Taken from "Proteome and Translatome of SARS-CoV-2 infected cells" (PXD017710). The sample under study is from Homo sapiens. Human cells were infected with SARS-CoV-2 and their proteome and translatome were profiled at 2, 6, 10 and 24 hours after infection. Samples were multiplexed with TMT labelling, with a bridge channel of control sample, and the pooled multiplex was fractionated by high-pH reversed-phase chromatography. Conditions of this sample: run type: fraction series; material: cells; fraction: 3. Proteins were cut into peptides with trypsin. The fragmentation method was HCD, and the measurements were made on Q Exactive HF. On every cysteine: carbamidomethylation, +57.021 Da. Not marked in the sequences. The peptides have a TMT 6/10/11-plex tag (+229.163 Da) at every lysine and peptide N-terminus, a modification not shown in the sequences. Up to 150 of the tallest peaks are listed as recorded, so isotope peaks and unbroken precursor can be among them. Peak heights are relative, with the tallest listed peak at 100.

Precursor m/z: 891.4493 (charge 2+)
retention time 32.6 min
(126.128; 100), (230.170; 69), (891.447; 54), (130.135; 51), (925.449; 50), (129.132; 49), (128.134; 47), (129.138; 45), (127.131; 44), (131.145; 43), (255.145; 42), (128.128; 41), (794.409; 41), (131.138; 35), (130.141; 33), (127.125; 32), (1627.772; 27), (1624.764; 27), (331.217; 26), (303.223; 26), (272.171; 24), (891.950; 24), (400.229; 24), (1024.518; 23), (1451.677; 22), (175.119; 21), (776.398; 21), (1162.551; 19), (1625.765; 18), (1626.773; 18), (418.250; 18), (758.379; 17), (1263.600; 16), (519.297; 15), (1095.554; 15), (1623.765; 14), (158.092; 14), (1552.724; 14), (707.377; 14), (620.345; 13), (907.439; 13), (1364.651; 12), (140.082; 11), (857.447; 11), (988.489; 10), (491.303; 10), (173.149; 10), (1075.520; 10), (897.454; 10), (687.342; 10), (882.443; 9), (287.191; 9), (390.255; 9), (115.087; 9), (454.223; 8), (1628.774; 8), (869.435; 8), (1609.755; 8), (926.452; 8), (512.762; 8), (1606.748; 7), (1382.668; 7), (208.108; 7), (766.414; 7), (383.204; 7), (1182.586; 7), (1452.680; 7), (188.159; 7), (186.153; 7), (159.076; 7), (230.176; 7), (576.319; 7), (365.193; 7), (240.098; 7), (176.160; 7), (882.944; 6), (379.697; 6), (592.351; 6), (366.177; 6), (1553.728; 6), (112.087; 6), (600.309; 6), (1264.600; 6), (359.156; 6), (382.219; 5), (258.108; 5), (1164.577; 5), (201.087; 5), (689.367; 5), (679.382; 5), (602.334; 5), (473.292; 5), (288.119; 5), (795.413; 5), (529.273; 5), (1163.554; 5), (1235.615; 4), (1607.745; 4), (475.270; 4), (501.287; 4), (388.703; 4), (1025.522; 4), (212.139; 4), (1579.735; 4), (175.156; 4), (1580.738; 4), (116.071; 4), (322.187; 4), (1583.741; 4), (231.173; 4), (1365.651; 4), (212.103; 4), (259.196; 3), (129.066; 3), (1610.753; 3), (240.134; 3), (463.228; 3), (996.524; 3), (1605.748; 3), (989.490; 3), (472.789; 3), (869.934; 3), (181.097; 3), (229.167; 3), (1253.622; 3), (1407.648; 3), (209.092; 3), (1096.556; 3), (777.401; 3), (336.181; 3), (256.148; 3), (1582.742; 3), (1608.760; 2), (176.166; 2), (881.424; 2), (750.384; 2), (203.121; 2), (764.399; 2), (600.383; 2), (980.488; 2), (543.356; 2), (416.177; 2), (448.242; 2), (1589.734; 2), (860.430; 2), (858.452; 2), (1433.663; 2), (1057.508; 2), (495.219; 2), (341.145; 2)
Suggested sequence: TSTTSSMVASAEQPR [very strong, 99%]
Modifications: only the fixed ones; Theoretical neutral mass: 1780.8828 Da; Matched intensity: 79%; Backbone bonds with an ion: 14 of 14; Neutral mass: 1780.884 Da
Assigned peaks: 112.09 is imm R-NH3 | 126.13 is reporter ion | 127.13 is reporter ion | 127.13 is reporter ion | 128.13 is reporter ion | 128.13 is reporter ion | 129.13 is reporter ion | 129.14 is reporter ion | 130.14 is reporter ion | 130.14 is reporter ion | 131.14 is reporter ion | 131.15 is reporter ion | 158.09 is y1-NH3+ | 159.08 is internal-AS | 175.12 is y1+ | 201.09 is internal-AE | 230.17 is intact tag | 231.17 is intact tag isotope | 240.10 is internal-EQ-H2O | 255.15 is y2-NH3+ | 256.15 is y2-NH3+ isotope | 258.11 is internal-EQ | 272.17 is y2+ | 288.12 is internal-SAE | 303.22 is a1+ | 331.22 is b1+ | 359.16 is internal-ASAE | 379.70 is y7++ | 382.22 is y3-H2O+ | 383.20 is y3-NH3+ | 390.26 is a2+ | 400.23 is y3+ | 416.18 is internal-SAEQ | 418.25 is b2+ | 491.30 is a3+ | 501.29 is b3-H2O+ | 519.30 is b3+ | 529.27 is y4+ | 592.35 is a4+ | 600.31 is y5+ | 602.33 is b4-H2O+ | 620.35 is b4+ | 679.38 is a5+ | 687.34 is y6+ | 689.37 is b5-H2O+ | 707.38 is b5+ | 758.38 is y7+ | 766.41 is a6+ | 776.40 is b6-H2O+ | 777.40 is b6-H2O+ isotope | 794.41 is b6+ | 795.41 is b6+ isotope | 857.45 is y8+ | 858.45 is y8+ isotope | 882.44 is precursor-H2O++ | 882.94 is precursor-H2O++ isotope | 891.45 is precursor++ | 891.95 is precursor++ isotope | 897.45 is a7+ | 907.44 is b7-H2O+ | 925.45 is b7+ | 926.45 is b7+ isotope | 988.49 is y9+ | 989.49 is y9+ isotope | 996.52 is a8+ | 1024.52 is b8+ | 1025.52 is b8+ isotope | 1057.51 is y10-H2O+ | 1075.52 is y10+ | 1095.55 is b9+ | 1096.56 is b9+ isotope | 1162.55 is y11+ | 1163.55 is y11+ isotope | 1164.58 is b10-H2O+ | 1182.59 is b10+ | 1235.62 is b11-H2O+ | 1253.62 is b11+ | 1263.60 is y12+ | 1264.60 is y12+ isotope | 1364.65 is y13+ | 1365.65 is y13+ isotope | 1382.67 is b12+ | 1433.66 is y14-H2O+ | 1451.68 is y14+ | 1452.68 is y14+ isotope